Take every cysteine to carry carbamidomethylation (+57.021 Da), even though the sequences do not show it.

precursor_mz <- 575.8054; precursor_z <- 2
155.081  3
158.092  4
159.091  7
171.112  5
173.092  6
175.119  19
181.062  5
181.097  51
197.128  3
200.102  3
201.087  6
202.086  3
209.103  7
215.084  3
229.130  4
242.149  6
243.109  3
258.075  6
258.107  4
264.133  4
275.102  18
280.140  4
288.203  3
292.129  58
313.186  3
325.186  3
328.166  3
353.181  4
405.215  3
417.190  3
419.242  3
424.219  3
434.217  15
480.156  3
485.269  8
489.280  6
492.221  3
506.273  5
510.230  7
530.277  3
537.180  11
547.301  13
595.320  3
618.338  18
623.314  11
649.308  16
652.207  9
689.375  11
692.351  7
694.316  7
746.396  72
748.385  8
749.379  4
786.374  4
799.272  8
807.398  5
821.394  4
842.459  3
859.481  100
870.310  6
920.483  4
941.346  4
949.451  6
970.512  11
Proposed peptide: YQLGAALGMAR (prob. 0.99)
Modified residues: none
Molecular formula: C50H83N15O14S
Error: -0.2 ppm
Intensity explained: 57%
Organism: Ruegeria pomeroyi
Observed mass: 1149.596 Da
Labelled peaks:
175.12 y1
434.22 y4
547.30 y5
618.34 y6
689.38 y7
746.40 y8
859.48 y9
292.13 b2
405.22 b3
158.09 y1-NH3
229.13 y2-NH3
417.19 y4-NH3
530.28 y5-NH3
842.46 y9-NH3
970.51 y10-NH3
275.10 b2-NH3
264.13 a2
171.11 internal LG
200.10 internal GAA
242.15 internal QL
313.19 internal LGAA

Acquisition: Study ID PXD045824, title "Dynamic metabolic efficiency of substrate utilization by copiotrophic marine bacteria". Species listed for the study: Alteromonas macleodii and Ruegeria pomeroyi DSS-3. Digestion of the proteins employed trypsin. Instrument of acquisition: Orbitrap Fusion.